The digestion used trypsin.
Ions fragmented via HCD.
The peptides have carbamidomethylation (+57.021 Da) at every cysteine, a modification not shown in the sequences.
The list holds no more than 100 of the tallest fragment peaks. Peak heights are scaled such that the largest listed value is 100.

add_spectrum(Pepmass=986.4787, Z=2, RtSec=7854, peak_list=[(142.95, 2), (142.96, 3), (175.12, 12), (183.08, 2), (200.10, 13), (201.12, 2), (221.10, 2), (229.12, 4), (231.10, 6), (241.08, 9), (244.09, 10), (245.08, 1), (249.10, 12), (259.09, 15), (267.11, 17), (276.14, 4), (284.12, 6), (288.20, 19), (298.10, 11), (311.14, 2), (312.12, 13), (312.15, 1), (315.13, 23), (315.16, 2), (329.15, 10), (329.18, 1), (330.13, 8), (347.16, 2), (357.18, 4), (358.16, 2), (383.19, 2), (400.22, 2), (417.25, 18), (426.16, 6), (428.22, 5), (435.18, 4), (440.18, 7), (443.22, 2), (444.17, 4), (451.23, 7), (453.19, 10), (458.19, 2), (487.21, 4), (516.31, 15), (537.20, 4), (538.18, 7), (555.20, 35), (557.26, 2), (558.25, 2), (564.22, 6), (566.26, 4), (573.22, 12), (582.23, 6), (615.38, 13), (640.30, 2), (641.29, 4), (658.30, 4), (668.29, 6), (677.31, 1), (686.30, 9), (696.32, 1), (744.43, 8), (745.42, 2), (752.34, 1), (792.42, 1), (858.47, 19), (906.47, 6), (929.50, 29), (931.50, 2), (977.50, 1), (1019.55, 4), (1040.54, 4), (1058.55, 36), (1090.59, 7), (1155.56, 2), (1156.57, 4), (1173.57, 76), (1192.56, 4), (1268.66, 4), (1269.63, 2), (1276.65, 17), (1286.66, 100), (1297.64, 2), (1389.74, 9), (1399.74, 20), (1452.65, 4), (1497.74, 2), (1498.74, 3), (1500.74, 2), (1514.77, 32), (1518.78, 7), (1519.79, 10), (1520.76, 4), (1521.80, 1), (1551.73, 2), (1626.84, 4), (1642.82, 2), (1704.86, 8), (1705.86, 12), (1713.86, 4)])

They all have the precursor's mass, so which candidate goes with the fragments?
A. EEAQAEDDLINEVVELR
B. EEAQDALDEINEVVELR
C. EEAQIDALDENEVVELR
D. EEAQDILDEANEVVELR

Answer: D

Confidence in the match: 0.99
What each peak is:
- 175.12: y1
- 200.10: int(AQ)
- 201.12: int(DI-CO)
- 229.12: int(DI)
- 231.10: a2
- 241.08: b2-H2O
- 244.09: int(QD)
- 245.08: int(DE)
- 259.09: b2
- 288.20: y2
- 311.14: int(EAQ-H2O)
- 312.12: b3-H2O
- 315.13: int(AQD)
- 329.15: int(EAQ)
- 330.13: b3
- 357.18: int(QDI)
- 358.16: int(LDE)
- 400.22: y3-NH3
- 417.25: y3
- 428.22: int(AQDI)
- 440.18: b4-H2O
- 444.17: int(EAQD)
- 458.19: b4
- 516.31: y4
- 555.20: b5-H2O
- 573.22: b5
- 615.38: y5
- 658.30: a6
- 668.29: b6-H2O
- 686.30: b6
- 744.43: y6
- 858.47: y7
- 929.50: y8
- 1040.54: y9-H2O
- 1058.55: y9
- 1155.56: y10-H2O
- 1173.57: y10
- 1268.66: y11-H2O
- 1269.63: y11-NH3
- 1286.66: y11
- 1399.74: y12
- 1497.74: y13-NH3
- 1514.77: y13
- 1642.82: y14
- 1713.86: y15
Likely interfering peptide: EHWELGEALNIIDFER/2 at m/z 985.98, with b2 267.11, y3 451.23, b3 453.19, y4 566.26, b4 582.23, y6 792.42, y7 906.47, y8 1019.55, y9 1090.59, y11 1276.65, y12 1389.74, y13 1518.78, y14 1704.86